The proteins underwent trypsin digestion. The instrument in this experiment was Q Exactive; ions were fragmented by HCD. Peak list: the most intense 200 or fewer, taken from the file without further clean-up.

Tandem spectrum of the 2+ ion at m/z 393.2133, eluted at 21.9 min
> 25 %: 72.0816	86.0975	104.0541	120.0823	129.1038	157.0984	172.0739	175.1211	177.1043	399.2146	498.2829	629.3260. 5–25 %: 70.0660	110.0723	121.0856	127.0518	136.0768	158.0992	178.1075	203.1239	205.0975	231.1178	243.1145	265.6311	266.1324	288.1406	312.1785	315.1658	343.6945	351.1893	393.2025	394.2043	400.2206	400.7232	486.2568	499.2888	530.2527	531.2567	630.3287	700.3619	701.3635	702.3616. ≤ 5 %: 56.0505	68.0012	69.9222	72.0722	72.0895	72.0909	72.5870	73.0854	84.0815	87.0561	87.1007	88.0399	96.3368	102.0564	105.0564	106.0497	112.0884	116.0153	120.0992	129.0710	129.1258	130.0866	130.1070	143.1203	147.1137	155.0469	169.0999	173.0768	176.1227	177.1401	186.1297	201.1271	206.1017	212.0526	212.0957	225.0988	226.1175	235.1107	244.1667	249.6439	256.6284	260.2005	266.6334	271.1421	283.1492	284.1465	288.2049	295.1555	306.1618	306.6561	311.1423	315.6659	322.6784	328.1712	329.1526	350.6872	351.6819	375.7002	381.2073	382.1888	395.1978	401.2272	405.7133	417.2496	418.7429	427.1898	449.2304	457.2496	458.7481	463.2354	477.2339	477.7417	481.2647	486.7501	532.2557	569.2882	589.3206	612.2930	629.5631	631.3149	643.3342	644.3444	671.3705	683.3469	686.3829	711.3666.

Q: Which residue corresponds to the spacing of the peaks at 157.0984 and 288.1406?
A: The spacing comes out at 131.0422. That corresponds to methionine (M), residue mass 131.0405.

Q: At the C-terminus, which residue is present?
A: Arginine, symbol R.

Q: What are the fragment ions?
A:
- 72.0816: imm(V)
- 104.0541: imm(M)
- 105.0564: imm(M) 13C
- 110.0723: imm(H)
- 112.0884: imm(R-NH3)
- 129.1038: a2+
- 130.1070: a2+ 13C
- 157.0984: b2+
- 175.1211: y1+
- 176.1227: y1+ 13C
- 203.1239: internal VM-CO
- 225.0988: internal SH
- 231.1178: internal VM
- 249.6439: y4++
- 288.1406: b3+
- 295.1555: y2-NH3+
- 306.1618: y5-H2O++
- 306.6561: y5-NH3++
- 312.1785: y2+
- 315.1658: y5++
- 315.6659: y5++ 13C
- 381.2073: y3-H2O+
- 382.1888: y3-NH3+
- 399.2146: y3+
- 400.2206: y3+ 13C
- 401.2272: y3+ 13C2
- 498.2829: y4+
- 499.2888: y4+ 13C
- 612.2930: y5-NH3+
- 629.3260: y5+
- 630.3287: y5+ 13C
- 711.3666: y6-NH3+

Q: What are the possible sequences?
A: GVMVSHR 95%

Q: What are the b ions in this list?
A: b2 and b3.

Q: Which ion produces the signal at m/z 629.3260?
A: Peak m/z 629.3260 -> y5+: the last 5 residues (MVSHR), charge 1+.

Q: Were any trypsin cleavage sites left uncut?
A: Count: 0.

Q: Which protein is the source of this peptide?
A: Gamma-enolase (ENO2, P09104), residues 366 to 372 (shared; other genes: 3).